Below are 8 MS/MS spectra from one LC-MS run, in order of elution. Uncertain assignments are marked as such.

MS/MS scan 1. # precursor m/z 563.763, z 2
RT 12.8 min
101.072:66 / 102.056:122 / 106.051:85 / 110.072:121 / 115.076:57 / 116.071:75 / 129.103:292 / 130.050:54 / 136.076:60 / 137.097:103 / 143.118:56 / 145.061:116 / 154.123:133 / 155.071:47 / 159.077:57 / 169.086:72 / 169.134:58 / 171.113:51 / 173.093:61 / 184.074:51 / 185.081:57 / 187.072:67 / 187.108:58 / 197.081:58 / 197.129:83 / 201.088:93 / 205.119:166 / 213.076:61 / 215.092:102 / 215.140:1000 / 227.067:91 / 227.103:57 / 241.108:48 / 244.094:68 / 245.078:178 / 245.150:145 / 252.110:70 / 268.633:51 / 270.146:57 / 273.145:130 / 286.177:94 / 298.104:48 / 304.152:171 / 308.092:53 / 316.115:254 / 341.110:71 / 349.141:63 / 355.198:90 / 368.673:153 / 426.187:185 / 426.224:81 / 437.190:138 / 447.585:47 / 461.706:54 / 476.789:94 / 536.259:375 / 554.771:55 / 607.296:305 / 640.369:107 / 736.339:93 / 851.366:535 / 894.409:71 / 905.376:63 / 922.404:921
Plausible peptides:
#1 HNGQVAEDAVS, probability 0.99
Neutral mass: 1125.511 Da
Peaks accounted for: 101.072: imm Q | 102.056: imm E | 106.051: y_1 | 110.072: imm H | 143.118: internal VA-CO | 159.077: internal DA-CO | 171.113: internal VA | 173.093: internal AE-CO | 187.072: internal DA | 187.108: y_2-H2O | 201.088: internal AE | 205.119: y_2 | 227.067: internal ED-H2O | 245.078: internal ED | 252.110: b_2 | 268.633: b_5^2 | 298.104: internal AED-H2O | 304.152: b_6^2 | 316.115: internal AED | 368.673: b_7^2 | 426.187: b_8^2 | 437.190: b_4 | 461.706: b_9^2 | 536.259: b_5 | 607.296: b_6 | 736.339: b_7 | 851.366: b_8 | 894.409: a_9 | 905.376: b_9-NH3 | 922.404: b_9

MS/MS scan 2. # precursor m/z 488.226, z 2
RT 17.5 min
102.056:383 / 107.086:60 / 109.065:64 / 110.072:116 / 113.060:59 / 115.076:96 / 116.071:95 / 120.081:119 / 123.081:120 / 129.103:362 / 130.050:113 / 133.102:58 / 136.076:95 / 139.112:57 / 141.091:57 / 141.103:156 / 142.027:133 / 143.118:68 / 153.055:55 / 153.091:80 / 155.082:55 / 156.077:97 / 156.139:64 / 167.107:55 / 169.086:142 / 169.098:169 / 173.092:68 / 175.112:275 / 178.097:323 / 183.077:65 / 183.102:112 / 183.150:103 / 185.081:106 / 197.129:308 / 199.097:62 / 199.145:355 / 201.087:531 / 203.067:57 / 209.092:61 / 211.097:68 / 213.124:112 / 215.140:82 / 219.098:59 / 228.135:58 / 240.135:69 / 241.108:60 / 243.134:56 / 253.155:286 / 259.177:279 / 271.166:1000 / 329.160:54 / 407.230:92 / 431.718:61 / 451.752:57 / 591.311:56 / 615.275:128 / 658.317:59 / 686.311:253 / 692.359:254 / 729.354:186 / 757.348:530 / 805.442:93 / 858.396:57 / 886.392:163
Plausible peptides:
#1 (+42.01)-SAEREAAEA, probability 0.90
Neutral mass: 974.437 Da
Peaks accounted for: 102.056: a_1 | 130.050: b_1 | 173.092: a_2 | 183.077: b_2-H2O | 201.087: b_2 | 219.098: y_2 | 615.275: b_5 | 658.317: a_6 | 686.311: b_6 | 729.354: a_7 | 757.348: b_7 | 858.396: a_8 | 886.392: b_8

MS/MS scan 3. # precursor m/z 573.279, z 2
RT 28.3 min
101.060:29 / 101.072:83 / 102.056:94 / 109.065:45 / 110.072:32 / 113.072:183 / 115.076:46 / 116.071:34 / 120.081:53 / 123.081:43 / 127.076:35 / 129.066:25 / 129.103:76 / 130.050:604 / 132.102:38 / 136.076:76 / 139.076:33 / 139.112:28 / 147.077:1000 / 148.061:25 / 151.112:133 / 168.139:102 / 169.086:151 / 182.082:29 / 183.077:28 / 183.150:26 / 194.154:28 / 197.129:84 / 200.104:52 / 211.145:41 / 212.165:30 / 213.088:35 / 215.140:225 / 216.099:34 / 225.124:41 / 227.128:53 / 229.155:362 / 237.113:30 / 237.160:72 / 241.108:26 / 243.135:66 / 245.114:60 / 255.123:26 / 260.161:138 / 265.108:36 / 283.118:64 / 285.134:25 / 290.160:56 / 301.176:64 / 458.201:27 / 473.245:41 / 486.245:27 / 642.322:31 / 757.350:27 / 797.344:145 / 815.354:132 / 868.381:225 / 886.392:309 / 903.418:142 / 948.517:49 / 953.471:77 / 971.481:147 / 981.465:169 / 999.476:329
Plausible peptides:
#1 ELDDRADALQ, probability 0.85
Neutral mass: 1144.543 Da
Peaks accounted for: 101.072: imm Q | 102.056: a_1 | 129.066: y_1-H2O | 130.050: y_1-NH3 | 147.077: y_1 | 215.140: a_2 | 225.124: b_2-H2O | 243.135: b_2 | 260.161: y_2 | 458.201: internal DDRA | 797.344: b_7-H2O | 815.354: b_7 | 868.381: b_8-H2O | 886.392: b_8 | 903.418: y_8 | 971.481: a_9 | 981.465: b_9-H2O | 999.476: b_9

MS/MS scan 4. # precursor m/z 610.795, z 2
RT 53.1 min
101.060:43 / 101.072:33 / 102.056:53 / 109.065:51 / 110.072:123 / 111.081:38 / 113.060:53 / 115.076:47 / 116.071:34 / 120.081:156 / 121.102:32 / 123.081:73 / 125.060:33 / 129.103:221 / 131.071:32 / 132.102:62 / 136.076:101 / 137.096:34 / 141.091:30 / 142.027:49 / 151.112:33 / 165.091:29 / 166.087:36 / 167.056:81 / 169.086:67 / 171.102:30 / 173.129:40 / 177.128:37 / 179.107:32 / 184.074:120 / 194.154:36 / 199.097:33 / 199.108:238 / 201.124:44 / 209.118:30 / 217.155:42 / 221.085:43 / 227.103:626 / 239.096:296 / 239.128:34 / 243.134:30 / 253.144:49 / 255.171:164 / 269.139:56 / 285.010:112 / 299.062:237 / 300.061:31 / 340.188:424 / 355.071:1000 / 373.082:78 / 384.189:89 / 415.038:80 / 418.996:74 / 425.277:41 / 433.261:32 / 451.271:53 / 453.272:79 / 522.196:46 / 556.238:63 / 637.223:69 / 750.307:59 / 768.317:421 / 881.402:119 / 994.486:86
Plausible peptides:
#1 PEILPDGDHDL, probability 0.95
Neutral mass: 1219.575 Da
Peaks accounted for: 102.056: imm E | 110.072: imm H | 132.102: y_1 | 199.108: a_2 | 227.103: b_2 | 340.188: b_3 | 384.189: y_3 | 425.277: a_4 | 453.272: b_4 | 522.196: internal PDGDH | 556.238: y_5 | 637.223: internal PDGDHD | 750.307: y_7-H2O | 768.317: y_7 | 881.402: y_8 | 994.486: y_9

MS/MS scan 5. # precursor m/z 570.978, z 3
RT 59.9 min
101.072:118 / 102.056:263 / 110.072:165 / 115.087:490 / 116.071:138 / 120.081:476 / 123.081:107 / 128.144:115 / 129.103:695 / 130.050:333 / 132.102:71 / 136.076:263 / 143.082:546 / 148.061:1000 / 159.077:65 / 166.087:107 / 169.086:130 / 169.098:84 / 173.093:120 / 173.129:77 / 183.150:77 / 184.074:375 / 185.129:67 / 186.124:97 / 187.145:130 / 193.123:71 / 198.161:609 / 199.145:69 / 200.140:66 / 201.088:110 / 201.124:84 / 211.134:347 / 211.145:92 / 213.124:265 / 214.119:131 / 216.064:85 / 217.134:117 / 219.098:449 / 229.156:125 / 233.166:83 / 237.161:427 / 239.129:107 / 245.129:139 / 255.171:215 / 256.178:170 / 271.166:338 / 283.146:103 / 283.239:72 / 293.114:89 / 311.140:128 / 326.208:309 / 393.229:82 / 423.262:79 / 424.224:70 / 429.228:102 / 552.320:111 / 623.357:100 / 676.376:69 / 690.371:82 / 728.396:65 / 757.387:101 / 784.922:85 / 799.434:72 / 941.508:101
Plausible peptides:
#1 AAATGKQELAKYFLAE, probability 0.90
Neutral mass: 1709.912 Da
Peaks accounted for: 101.072: imm Q | 102.056: imm E | 115.087: a_2 | 120.081: imm F | 130.050: y_1-H2O | 136.076: imm Y | 143.082: b_2 | 148.061: y_1 | 186.124: a_3 | 201.088: y_2-H2O | 214.119: b_3 | 219.098: y_2 | 424.224: internal YFL | 552.320: internal KYFL | 690.371: b_13^2 | 757.387: b_8 | 784.922: y_14^2 | 941.508: b_10

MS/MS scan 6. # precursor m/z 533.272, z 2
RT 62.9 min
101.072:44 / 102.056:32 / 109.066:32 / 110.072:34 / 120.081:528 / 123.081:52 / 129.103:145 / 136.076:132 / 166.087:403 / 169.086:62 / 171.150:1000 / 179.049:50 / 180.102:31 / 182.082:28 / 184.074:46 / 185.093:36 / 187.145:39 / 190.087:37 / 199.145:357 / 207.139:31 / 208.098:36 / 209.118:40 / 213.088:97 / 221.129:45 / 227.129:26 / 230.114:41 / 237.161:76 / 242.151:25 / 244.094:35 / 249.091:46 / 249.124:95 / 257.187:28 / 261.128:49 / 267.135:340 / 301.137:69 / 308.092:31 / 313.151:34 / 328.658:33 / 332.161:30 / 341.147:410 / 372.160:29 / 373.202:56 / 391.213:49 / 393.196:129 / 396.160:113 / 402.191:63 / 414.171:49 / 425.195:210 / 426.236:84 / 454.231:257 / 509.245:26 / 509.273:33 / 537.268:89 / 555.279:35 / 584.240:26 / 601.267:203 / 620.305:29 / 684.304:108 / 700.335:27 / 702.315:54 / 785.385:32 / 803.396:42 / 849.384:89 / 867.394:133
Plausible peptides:
#1 VVPDQLM(+15.99)TF, probability 0.80
Neutral mass: 1064.529 Da
Peaks accounted for: 101.072: imm Q | 120.081: imm F | 166.087: y_1 | 171.150: a_2 | 185.093: internal PD-CO | 199.145: b_2 | 213.088: internal PD | 242.151: internal QL | 244.094: internal DQ | 249.091: internal M(+15.99)T | 249.124: y_2-H2O | 261.128: internal LM(+15.99) | 267.135: y_2 | 341.147: internal PDQ | 396.160: y_3-H2O | 414.171: y_3 | 454.231: internal PDQL | 509.245: y_4-H2O | 601.267: internal PDQLM(+15.99) | 702.315: internal PDQLM(+15.99)T | 803.396: y_7-CH4SO | 849.384: y_7-H2O | 867.394: y_7

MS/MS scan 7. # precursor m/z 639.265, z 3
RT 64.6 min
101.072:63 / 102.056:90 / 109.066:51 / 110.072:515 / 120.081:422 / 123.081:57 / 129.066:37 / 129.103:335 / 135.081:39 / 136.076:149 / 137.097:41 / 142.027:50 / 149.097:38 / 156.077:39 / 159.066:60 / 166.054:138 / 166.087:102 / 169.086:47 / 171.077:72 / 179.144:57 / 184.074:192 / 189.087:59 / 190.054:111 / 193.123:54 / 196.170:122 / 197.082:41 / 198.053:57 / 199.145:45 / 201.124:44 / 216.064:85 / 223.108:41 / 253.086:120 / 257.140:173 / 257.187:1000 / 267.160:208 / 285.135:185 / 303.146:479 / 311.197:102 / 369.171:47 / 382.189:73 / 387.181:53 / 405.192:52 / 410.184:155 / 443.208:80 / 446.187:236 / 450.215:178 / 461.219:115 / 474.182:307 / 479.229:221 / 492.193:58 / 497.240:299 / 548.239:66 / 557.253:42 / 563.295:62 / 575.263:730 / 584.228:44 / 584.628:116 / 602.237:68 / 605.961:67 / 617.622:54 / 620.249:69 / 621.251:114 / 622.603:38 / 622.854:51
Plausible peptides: no confident match
Neutral mass: 1914.773 Da

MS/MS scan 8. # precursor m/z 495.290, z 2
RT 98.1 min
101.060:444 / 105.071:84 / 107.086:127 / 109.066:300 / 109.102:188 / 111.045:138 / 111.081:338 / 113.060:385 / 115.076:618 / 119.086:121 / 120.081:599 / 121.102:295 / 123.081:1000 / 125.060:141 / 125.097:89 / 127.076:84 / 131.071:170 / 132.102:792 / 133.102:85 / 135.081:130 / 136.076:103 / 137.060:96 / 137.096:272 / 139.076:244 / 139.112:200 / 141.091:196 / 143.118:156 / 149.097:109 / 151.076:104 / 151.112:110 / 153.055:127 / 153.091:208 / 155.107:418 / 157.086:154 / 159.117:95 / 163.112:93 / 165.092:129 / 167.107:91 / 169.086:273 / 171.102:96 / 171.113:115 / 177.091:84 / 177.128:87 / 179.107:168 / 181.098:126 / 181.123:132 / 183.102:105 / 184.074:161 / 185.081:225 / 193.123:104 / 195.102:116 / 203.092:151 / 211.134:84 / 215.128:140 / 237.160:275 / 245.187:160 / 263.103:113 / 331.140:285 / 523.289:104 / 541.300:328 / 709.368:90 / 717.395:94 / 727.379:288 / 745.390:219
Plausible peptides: no confident match
Neutral mass: 988.565 Da

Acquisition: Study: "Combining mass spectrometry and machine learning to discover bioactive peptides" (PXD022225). The sample under study is from Mus musculus. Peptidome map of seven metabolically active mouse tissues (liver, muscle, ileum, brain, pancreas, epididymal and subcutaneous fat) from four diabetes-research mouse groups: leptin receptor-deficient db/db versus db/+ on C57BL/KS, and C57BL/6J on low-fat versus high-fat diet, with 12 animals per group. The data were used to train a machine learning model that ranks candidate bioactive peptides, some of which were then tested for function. Conditions of this sample: material: brain; strain: C57BL/KS; genotype: Lepr db/+; health: lean control; time: age 15 weeks. These are peptides measured without any protease digest. Fragmentation was done with HCD.